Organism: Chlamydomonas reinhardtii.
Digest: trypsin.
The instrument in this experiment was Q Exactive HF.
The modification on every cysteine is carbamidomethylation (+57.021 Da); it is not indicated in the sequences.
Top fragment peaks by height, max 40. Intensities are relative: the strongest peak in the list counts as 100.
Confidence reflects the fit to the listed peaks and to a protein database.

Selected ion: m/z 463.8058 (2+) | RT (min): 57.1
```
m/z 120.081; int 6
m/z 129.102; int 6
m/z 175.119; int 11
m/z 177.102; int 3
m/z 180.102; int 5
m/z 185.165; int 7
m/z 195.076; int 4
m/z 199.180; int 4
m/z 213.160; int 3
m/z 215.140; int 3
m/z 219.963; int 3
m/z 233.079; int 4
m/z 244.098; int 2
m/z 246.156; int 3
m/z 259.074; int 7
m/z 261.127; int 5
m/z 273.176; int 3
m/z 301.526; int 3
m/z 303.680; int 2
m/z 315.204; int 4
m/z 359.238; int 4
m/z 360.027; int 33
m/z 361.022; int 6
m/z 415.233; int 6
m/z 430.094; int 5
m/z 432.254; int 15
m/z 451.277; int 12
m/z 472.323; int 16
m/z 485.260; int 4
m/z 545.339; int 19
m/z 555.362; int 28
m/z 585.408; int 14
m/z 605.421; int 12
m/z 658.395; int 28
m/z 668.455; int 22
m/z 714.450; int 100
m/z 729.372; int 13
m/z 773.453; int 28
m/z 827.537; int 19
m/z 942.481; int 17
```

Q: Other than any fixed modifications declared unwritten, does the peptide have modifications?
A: No.

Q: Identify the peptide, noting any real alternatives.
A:
1. VLELLLAR	99%

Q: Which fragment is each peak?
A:
714.450,y6
827.537,y7
472.323,y4
585.408,y5
175.119,y1
185.165,a2
359.238,y3
246.156,y2
213.160,b2

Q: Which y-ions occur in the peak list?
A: y1, y2, y3, y4, y5, y6 and y7.